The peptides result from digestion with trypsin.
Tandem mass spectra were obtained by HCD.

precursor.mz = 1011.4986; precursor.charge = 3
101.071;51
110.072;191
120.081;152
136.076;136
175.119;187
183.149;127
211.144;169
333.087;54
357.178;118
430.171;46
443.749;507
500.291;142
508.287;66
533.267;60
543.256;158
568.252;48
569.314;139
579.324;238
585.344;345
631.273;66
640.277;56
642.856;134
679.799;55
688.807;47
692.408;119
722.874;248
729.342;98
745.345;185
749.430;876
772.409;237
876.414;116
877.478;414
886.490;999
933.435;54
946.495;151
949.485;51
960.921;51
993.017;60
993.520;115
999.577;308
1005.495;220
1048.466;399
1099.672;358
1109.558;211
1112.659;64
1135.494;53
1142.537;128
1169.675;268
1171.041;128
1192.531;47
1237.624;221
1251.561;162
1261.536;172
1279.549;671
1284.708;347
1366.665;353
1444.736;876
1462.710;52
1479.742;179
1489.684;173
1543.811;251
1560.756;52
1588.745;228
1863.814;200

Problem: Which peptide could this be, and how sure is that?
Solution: GRQAGVC(cam)FGDSGSPLVC(cam)N(deam)GLIHGIASFVR
P(correct): 0.99
Alternatives: n/a

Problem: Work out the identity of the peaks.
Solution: 101.071: immonium Q, 110.072: immonium H, 120.081: immonium F, 175.119: y1, 183.149: int(PL-CO), 211.144: int(PL), 333.087: int(C(cam)N(deam)G), 443.749: y8 2+, 500.291: y9 2+, 508.287: y4, 568.252: b11 2+, 569.314: b6, 579.324: y5, 585.344: y11 2+, 631.273: b13-H2O 2+, 640.277: b13 2+, 642.856: y12 2+, 679.799: b14-H2O 2+, 688.807: b14 2+, 692.408: y6, 722.874: y13 2+, 729.342: b7, 745.345: b15 2+, 749.430: y7, 772.409: y14 2+, 876.414: b8, 877.478: y16 2+, 886.490: y8, 933.435: b9, 960.921: b19 2+, 993.017: y19 2+, 993.520: y19 2+ 13C, 999.577: y9, 1005.495: prec-H2O 3+, 1048.466: b10, 1112.659: y10, 1135.494: b11, 1142.537: b22 2+, 1169.675: y11, 1171.041: b23 2+, 1251.561: a13, 1261.536: b13-H2O, 1279.549: b13, 1284.708: y12, 1444.736: y13, 1489.684: b15, 1543.811: y14, 1560.756: a16, 1588.745: b16, 1863.814: b18

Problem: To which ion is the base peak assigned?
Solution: You are looking at y8 at m/z 886.490, which corresponds to the last 8 residues (HGIASFVR), charge 1+.

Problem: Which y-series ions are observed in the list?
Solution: y1, y4, y5, y6, y7, y8, y9, y10, y11, y12, y13, y14, y16 and y19.

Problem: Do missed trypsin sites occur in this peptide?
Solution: 1 left uncut: after R2.

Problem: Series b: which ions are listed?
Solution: b6, b7, b8, b9, b10, b11, b13, b14, b15, b16, b18, b19, b22 and b23.